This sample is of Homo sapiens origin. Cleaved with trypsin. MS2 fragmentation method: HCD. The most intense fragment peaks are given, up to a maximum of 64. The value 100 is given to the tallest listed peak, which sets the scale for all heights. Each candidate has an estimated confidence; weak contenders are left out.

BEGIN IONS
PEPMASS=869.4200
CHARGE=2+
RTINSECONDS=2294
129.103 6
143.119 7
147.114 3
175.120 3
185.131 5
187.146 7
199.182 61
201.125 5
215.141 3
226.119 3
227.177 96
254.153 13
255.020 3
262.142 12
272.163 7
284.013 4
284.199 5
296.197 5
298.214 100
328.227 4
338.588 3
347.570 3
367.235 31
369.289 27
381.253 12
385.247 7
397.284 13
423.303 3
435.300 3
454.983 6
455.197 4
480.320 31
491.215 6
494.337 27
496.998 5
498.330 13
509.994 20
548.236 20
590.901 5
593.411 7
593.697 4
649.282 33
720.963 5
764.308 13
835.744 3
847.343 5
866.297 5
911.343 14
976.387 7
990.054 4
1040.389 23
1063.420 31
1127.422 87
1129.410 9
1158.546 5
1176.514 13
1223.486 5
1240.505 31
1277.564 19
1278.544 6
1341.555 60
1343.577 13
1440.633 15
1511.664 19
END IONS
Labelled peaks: 147.114 [y1], 262.142 [y2], 491.215 [y4], 548.236 [y5], 649.282 [y6], 764.308 [y7], 911.343 [y8], 1040.389 [y9], 1127.422 [y10], 1240.505 [y11], 1341.555 [y12], 1440.633 [y13], 1511.664 [y14], 227.177 [b2], 298.214 [b3], 397.284 [b4], 498.330 [b5], 129.103 [y1-H2O], 847.343 [y8-CH4SO], 976.387 [y9-CH4SO], 1063.420 [y10-CH4SO], 1176.514 [y11-CH4SO], 1223.486 [y11-NH3], 1277.564 [y12-CH4SO], 480.320 [b5-H2O], 593.411 [b6-H2O], 199.182 [a2], 369.289 [a4], 185.131 [LA internal], 187.146 [TI-CO internal], 201.125 [VT internal], 215.141 [TI internal], 254.153 [AVT-H2O internal], 272.163 [AVT internal], 284.199 [LAV internal], 385.247 [LAVT internal]
Peptide call: ILAVTISEM[+15.9949]DTGNDDK (confidence 99%)
Elemental formula: C71H120N18O30S
Theoretical neutral mass: 1736.8138 Da
Explained intensity: 80%
Bonds covered: 13 of 15
Protein: Short transient receptor potential channel 4-associated protein (TRPC4AP, Q8TEL6)
Precursor neutral mass: 1736.825 Da
Order not shown by the fragments: N13-D14